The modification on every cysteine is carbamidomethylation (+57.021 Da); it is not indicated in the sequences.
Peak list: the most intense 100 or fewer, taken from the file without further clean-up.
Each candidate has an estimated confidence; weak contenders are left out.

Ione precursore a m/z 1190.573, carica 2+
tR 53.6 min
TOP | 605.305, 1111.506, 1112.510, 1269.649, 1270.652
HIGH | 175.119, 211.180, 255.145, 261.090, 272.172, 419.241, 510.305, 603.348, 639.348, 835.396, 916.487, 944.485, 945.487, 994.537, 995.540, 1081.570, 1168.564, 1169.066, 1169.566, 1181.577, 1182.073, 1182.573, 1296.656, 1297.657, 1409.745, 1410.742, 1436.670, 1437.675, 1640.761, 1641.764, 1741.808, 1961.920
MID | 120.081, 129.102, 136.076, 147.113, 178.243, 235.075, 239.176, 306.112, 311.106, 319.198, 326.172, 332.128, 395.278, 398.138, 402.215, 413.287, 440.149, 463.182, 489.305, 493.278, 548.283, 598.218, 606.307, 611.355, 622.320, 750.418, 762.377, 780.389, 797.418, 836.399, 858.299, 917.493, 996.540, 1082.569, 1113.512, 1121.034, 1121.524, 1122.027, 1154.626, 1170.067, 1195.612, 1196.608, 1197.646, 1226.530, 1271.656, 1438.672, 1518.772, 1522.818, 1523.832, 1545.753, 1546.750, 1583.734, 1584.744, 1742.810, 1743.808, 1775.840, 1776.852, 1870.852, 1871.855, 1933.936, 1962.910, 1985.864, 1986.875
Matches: {"MEASM[Oxidation]YEILTNSPFFNGLTAK": "90%"}
Intensity explained: 21%
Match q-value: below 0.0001
Observed mass: 2379.131 Da
Peak annotations: 147.11 [y1 +K]; 319.20 [y3 +TA]; 489.31 [y5 +GL]; 603.35 [y6 +N]; 750.42 [y7 +F]; 994.54 [y9 +PF]; 1081.57 [y10 +S]; 1195.61 [y11 +N]; 1296.66 [y12 +T]; 1409.75 [y13 +L]; 1522.82 [y14 +I]; 261.09 [b2 +ME]; 332.13 [b3 +A]; 858.30 [b7]; 129.10 [y1-H2O]; 1121.52 [b10-CH4SO]; 306.11 [ASM[Oxidation] internal]; 398.14 [SM[Oxidation]Y internal]; 440.15 [M[Oxidation]YE internal]; 120.08 [Imm-F]; 136.08 [Imm-Y]; 995.54 [y9 iso1]; 996.54 [y9 iso2]; 1082.57 [y10 iso1]; 1196.61 [y11 iso1]; 1297.66 [y12 iso1]; 1410.74 [y13 iso1]; 1523.83 [y14 iso1]

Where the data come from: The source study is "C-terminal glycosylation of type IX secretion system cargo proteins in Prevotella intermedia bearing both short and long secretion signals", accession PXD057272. Taxonomy: Prevotella intermedia ATCC 25611 = DSM 20706. Protease used: trypsin. Spectra from Orbitrap Fusion Lumos.